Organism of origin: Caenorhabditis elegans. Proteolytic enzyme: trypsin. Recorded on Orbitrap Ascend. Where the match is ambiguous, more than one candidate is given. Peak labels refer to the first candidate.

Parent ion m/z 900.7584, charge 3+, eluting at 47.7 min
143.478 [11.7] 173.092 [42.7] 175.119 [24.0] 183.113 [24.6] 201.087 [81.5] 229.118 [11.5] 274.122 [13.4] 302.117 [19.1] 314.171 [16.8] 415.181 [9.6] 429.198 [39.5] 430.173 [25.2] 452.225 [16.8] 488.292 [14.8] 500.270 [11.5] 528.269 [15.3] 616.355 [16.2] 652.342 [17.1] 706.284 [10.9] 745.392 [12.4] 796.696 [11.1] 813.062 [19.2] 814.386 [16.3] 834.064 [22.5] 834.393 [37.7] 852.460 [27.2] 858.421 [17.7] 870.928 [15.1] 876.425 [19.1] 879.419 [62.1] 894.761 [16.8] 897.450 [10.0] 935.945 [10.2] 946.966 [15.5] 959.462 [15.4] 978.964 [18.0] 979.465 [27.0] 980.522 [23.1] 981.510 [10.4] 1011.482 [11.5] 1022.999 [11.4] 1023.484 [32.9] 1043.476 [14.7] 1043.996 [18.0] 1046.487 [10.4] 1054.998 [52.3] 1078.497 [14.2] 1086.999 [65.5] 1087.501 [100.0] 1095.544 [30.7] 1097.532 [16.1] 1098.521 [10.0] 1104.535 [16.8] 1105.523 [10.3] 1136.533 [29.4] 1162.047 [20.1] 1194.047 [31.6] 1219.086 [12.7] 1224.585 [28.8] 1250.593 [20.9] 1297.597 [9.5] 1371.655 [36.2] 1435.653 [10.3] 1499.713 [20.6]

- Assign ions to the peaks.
  175.119 y1 +R; 488.292 y4 +GQK; 616.355 y5 +Q; 745.392 y6 +E; 876.425 y7 +M; 1023.484 y8 +M[Oxidation]; 1136.533 y9 +I; 814.386 y13^2+; 870.928 y14^2+ +L; 978.964 y16^2+ +SE; 1043.476 y17^2+ +E; 1086.999 y18^2+ +S; 1194.047 y20^2+ +DV; 1250.593 y21^2+ +L; 834.064 y21^3+; 201.087 b2 +AE; 314.171 b3 +L; 429.198 b4 +D; 528.269 b5 +V; 858.421 y7-H2O; 946.966 y16-CH4SO^2+; 1011.482 y17-CH4SO^2+; 1054.998 y18-CH4SO^2+; 1078.497 y18-NH3^2+; 1162.047 y20-CH4SO^2+; 173.092 a2; 500.270 a5; 879.419 precursor-CH4SO^3+; 894.761 precursor-H2O^3+; 834.393 y21^3+ M+1; 979.465 y16^2+ M+1; 1087.501 y18^2+ M+1

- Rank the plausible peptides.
  1. AELDVSESELKDM[Oxidation]TIM[Oxidation]MEQGQKR: 0.90
2. AELDVSESELKDM[Oxidation]TIMM[Oxidation]EQGQKR: 0.05